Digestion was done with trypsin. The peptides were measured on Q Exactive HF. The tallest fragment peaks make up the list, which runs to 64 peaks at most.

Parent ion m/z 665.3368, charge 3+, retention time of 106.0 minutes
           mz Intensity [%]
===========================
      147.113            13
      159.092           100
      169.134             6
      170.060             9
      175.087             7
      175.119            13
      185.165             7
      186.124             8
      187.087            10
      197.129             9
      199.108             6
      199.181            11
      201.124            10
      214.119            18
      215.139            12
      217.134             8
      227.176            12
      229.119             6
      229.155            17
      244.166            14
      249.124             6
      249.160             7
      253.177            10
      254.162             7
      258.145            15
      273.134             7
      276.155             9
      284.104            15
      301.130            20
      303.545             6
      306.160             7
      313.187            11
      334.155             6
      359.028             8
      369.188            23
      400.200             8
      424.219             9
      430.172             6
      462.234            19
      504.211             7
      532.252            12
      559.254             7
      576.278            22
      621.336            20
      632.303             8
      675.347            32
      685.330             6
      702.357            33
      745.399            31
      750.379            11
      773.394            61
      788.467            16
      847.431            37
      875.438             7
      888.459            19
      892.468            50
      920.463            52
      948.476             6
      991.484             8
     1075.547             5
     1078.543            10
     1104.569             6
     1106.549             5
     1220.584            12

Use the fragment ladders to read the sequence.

The precursor at m/z 665.3368, charge 3+, has a neutral mass of 1992.989 Da.

y series, C-terminal end first, starting from the mass of water plus a proton (19.018):
y1 147.113: +128.095 = K
y2 276.155: +129.042 = E
y3 462.234: +186.079 = W
y4 576.278: +114.044 = N
y5 675.347: +99.069 = V
y7 888.459: +213.112 = a gap (could be G + R, or N + V, in either order)
Last y ion to MH+: 1105.54 = residues not identified by this step

In the b series, reading runs from the N-terminus and begins at a proton (1.007):
b2 254.162: +253.155 = a gap (could be P + R, in either order)
b3 369.188: +115.026 = D
b4 532.252: +163.064 = Y
b6 702.357: +170.105 = a gap (could be A + V, or G + L/I, in either order)
b7 773.394: +71.037 = A
b8 920.463: +147.069 = F
b9 1106.549: +186.086 = W
b10 1220.584: +114.035 = N

Between the cleavages of b 1220.584 and y 675.347, by the precursor mass: 99.07 = V

The steps fix [253.155]DY[170.105]AFWNVVNWEK, where a mass stands for residues that they leave open.

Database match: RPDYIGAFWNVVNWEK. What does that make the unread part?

RP weighs 253.154, for the gap of 253.155.
IG weighs 170.106, for the gap of 170.105.
The whole peptide comes to 1992.985 Da, against 1992.989 measured.

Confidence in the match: secure
Fragment ions: 159.092 -> imm. W | 773.394 -> b7 | 920.463 -> b8 | 892.468 -> a8 | 702.357 -> b6 | 675.347 -> y5 | 745.399 -> a7 | 369.188 -> b3 | 576.278 -> y4 | 301.130 -> internal-WN | 462.234 -> y3 | 888.459 -> y7 | 214.119 -> internal-NV | 258.145 -> y2-H2O | 147.113 -> y1 | 532.252 -> b4 | 1220.584 -> b10 | 313.187 -> internal-NVV | 1078.543 -> a9 | 276.155 -> y2 | 400.200 -> internal-WNV | 186.124 -> internal-NV-CO | 306.160 -> internal-FW-CO | 273.134 -> internal-WN-CO | 559.254 -> y4-NH3 | 254.162 -> b2 | 430.172 -> internal-NWE | 334.155 -> internal-FW | 685.330 -> b6-NH3 | 1106.549 -> b9
Likely also present: ELPFGSDGVFTPEAFVER, charge 3, m/z 666.33; its peaks: 175.119 -> y1 | 621.336 -> y5 | 750.379 -> y6 | 847.431 -> y7 | 948.476 -> y8